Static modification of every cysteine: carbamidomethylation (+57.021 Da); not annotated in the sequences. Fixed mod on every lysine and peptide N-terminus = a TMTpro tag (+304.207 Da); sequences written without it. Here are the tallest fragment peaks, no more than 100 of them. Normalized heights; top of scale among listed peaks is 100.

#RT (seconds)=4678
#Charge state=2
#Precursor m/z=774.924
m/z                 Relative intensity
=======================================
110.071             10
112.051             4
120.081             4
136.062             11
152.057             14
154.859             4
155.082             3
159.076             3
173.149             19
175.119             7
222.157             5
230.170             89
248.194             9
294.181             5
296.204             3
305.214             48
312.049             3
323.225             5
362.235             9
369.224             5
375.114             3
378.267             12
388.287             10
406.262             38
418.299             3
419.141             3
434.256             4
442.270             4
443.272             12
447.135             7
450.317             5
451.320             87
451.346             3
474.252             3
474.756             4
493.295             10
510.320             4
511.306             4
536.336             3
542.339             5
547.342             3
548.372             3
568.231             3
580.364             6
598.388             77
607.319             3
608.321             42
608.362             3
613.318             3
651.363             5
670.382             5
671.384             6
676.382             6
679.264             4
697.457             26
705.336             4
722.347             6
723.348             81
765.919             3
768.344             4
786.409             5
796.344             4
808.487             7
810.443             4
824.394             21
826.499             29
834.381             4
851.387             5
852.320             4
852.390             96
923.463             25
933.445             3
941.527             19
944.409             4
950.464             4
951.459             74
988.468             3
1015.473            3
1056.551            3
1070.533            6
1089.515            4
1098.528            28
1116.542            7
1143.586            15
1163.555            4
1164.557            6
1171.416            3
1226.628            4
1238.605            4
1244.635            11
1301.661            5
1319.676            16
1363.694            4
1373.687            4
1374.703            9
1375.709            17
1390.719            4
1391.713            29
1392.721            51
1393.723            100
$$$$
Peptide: TSDDEVFK (99%)
Modifications: only the fixed ones
Formula: C56[13C]14H111N11[15N]4O23
Theoretical neutral mass: 1547.8328 Da
Matched intensity: 54%
Bonds covered: 7 of 7
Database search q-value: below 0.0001
Species: Homo sapiens
Ions assigned: y1 = 451.320, y2 = 598.388, y3 = 697.457, y4 = 826.499, y5 = 941.527, y6 = 1056.551, y7 = 1143.586, b1 = 406.262, b2 = 493.295, b3 = 608.321, b4 = 723.348, b5 = 852.390, b6 = 951.459, b7 = 1098.528, y4-H2O = 808.487, b4-H2O = 705.336, b5-H2O = 834.381, b6-H2O = 933.445, a1 = 378.267, a5 = 824.394, a6 = 923.463, a7 = 1070.533, precursor-H2O(2+) = 765.919, int(SDDE) = 447.135, F immonium = 120.081, intact tag = 305.214

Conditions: The biological source of the sample is Homo sapiens. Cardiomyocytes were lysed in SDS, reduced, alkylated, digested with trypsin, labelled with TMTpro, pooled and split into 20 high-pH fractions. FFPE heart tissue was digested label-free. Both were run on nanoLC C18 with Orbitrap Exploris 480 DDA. The sample was digested using trypsin. Tandem mass spectra were obtained on Orbitrap Exploris 480 by means of HCD fragmentation.